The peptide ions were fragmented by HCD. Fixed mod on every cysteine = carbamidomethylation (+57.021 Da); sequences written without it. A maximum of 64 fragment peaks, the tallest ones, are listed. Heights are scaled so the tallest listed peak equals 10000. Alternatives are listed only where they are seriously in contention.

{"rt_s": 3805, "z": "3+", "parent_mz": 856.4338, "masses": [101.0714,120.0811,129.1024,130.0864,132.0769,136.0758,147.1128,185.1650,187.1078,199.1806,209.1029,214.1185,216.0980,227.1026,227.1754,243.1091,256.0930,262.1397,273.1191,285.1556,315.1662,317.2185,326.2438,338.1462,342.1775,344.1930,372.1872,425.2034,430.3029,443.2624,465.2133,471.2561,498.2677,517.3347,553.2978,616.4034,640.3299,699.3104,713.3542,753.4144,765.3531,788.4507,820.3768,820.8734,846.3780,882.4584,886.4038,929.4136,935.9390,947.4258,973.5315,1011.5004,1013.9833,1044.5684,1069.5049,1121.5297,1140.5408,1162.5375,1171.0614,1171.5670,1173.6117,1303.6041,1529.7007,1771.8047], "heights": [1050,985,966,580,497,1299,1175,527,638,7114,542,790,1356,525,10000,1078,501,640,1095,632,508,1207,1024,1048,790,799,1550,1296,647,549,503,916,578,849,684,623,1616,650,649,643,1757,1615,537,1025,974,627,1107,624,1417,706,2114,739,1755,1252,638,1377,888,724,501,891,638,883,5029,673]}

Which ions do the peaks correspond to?
101.0714 → immonium Q
129.1024 → y1-H2O
130.0864 → y1-NH3
136.0758 → immonium Y
147.1128 → y1
187.1078 → int(VS)
199.1806 → a2
214.1185 → int(VN)
216.0980 → int(SQ)
227.1026 → int(PE)
227.1754 → b2
243.1091 → int(NQ)
262.1397 → y2
273.1191 → int(SQG)
285.1556 → int(QGV)
315.1662 → int(VSQ)
326.2438 → b3
342.1775 → int(VNQ)
372.1872 → int(VSQG)
425.2034 → y3
553.2978 → y4
640.3299 → y5
753.4144 → y6
765.3531 → y12(2+)
820.3768 → y13-H2O(2+)
820.8734 → y13-NH3(2+)
882.4584 → y7
886.4038 → y14(2+)
935.9390 → y15(2+)
1011.5004 → y8
1013.9833 → y17(2+)
1069.5049 → y18-NH3(2+)
1121.5297 → y19(2+)
1140.5408 → y9
1171.0614 → y20(2+)
1171.5670 → y20(2+) 13C
1303.6041 → y10
1529.7007 → y12
1771.8047 → y14

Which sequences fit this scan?
LLVSQGVVNQPEYEEEISKYDK (near certain, 99%)